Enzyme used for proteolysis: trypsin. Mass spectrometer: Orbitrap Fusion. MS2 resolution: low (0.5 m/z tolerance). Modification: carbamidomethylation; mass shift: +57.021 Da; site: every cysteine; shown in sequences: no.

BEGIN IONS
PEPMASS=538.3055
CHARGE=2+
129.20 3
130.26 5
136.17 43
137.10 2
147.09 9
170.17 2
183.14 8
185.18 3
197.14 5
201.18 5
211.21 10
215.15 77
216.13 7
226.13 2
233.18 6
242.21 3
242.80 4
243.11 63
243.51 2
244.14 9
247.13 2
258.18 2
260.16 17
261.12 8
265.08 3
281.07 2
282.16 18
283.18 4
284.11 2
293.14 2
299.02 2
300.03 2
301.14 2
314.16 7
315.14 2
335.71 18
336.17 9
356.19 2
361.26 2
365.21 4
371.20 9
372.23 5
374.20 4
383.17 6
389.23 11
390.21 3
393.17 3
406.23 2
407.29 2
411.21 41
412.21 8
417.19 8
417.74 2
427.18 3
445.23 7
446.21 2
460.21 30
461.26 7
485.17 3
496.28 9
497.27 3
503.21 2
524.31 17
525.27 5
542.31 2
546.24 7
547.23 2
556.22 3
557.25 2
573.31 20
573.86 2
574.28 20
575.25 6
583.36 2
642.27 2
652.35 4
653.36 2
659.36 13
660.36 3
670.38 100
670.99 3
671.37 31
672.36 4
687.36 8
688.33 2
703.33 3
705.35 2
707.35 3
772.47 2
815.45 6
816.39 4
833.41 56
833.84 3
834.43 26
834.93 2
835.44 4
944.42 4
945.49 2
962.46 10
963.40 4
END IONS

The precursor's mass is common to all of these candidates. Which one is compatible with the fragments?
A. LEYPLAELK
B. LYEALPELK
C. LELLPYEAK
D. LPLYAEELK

A, which is LEYPLAELK. For the b and y ions, the match counts are 15 for A, 11 for B, 6 for C and 7 for D.

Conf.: 0.99
Peak annotations:
  147.09 y1+ +K
  260.16 y2+ +L
  389.23 y3+ +E
  460.21 y4+ +A
  573.31 y5+ +L
  670.38 y6+ +P
  335.71 y6++
  833.41 y7+ +Y
  962.46 y8+ +E
  243.11 b2+ +LE
  503.21 b4+ +YP
  687.36 b6+ +LA
  371.20 y3-H2O+
  652.35 y6-H2O+
  815.45 y7-H2O+
  485.17 b4-H2O+
  215.15 a2+
  659.36 a6+
  136.17 imm Y
  390.21 y3+ iso1
  461.26 y4+ iso1
  688.33 b6+ iso1
  963.40 y8+ iso1